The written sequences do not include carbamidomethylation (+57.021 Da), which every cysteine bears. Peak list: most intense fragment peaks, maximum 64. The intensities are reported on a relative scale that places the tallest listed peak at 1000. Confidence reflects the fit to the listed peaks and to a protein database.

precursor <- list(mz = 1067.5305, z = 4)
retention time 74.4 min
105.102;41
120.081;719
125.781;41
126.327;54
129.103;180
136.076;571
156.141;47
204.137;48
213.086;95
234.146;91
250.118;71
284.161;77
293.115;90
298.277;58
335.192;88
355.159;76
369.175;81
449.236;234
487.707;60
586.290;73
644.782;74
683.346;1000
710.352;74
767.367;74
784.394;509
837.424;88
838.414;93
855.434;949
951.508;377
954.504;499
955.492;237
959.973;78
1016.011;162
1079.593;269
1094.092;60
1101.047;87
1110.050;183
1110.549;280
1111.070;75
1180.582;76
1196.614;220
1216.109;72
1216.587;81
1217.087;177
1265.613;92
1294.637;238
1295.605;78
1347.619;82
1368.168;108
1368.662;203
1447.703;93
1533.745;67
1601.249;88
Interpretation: NYYRIQLKPEQFSSYLTSPDVGFSSYELVATPHNTSK
Match probability: 99%
Other possibilities: none
Chemical formula: C194H288N48O61
Mass error: +0.5 ppm
Intensity explained: 77%
Cleavages seen: 18 of 36
Source protein: 7SK snRNA methylphosphate capping enzyme (MEPCE, Q7L2J0)
Protein's organism: Homo sapiens
Precursor neutral mass: 4266.093 Da
Order taken from the database: N1-I5, P9-L16, T17-S18, P19-D20, G22-F23, S24-Y26, E27-L28, S36-K37
What each peak is: 683.346 = y6, 855.434 = y8, 120.081 = imm F, 136.076 = imm Y, 784.394 = y7, 954.504 = y9, 951.508 = b7, 1110.549 = b18++ M+1, 1079.593 = b8, 449.236 = y4, 1196.614 = y11, 1110.050 = b18++, 129.103 = y1-H2O, 1016.011 = b16++, 213.086 = internal PD, 838.414 = b6, 1265.613 = b21++, 234.146 = y2, 837.424 = y8-H2O, 335.192 = y3, 1101.047 = b18-H2O++, 369.175 = internal PDVG, 355.159 = internal PEQ, 710.352 = b5, 767.367 = y14++, 586.290 = y5, 1216.109 = b20++, 250.118 = a2, 1533.745 = y14

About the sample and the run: Biological source: Homo sapiens. Recorded for this sample: material: cells; method: Q Exactive LC-MS/MS. Fragmented by HCD.